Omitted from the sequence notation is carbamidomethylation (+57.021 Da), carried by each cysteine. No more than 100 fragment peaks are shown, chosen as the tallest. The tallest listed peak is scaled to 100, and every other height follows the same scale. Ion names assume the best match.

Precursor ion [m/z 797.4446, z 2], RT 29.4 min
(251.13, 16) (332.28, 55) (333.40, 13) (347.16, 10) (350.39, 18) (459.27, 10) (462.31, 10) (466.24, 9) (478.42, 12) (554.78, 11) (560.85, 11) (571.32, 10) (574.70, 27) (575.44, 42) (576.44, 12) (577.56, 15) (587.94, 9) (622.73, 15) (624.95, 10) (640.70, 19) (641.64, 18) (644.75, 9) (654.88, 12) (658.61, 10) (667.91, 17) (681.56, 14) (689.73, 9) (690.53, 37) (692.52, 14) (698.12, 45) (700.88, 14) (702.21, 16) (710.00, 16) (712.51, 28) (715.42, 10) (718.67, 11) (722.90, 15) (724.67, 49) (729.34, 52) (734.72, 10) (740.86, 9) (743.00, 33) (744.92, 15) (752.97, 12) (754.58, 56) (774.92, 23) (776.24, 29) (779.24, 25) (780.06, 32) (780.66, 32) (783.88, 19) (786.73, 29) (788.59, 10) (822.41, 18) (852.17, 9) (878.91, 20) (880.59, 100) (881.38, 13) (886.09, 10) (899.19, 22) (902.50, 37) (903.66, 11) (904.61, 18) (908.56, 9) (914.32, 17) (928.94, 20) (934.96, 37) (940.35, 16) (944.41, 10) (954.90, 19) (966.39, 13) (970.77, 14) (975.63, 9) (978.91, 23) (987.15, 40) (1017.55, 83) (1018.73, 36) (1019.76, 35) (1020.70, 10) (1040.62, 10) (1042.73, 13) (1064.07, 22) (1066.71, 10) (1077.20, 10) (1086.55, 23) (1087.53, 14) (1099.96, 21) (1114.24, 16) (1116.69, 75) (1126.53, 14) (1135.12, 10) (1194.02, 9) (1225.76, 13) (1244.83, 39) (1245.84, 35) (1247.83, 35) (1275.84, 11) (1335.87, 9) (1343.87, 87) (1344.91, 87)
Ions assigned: 462.31 = y4, 575.44 = y5, 690.53 = y6, 902.50 = y8, 1017.55 = y9, 1116.69 = y10, 1244.83 = y11, 1343.87 = y12, 729.34 = y13^2, 251.13 = b2, 350.39 = b3, 478.42 = b4, 577.56 = b5, 692.52 = b6, 904.61 = b8, 1247.83 = b11, 724.67 = b13^2, 332.28 = b3-H2O, 788.59 = parent-H2O^2, 576.44 = y5 M+1, 903.66 = y8 M+1, 1018.73 = y9 M+1, 1245.84 = y11 M+1, 1344.91 = y12 M+1
Possible identities: {"HIVKVDVLDLDEAK": 0.99}
Mods: none | Molecular formula: C71H120N18O23 | Precursor mass error: -1.7 ppm | Share of listed intensity explained: 39% | Backbone bonds with an ion: 11 of 13 | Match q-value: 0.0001 | Organism: Trypanosoma brucei | Order not fixed by the main ion series: V7-L8, E12-A13

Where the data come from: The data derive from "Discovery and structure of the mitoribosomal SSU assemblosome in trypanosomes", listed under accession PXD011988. Derived from Trypanosoma brucei brucei TREU927. Experimental condition: strain: TREU927; material: affinity-purified mitoribosomal small subunit assembly intermediate. The digestion used trypsin. Recorded on LTQ Orbitrap Elite. Fragment masses are of low resolution, good to about 0.5 m/z.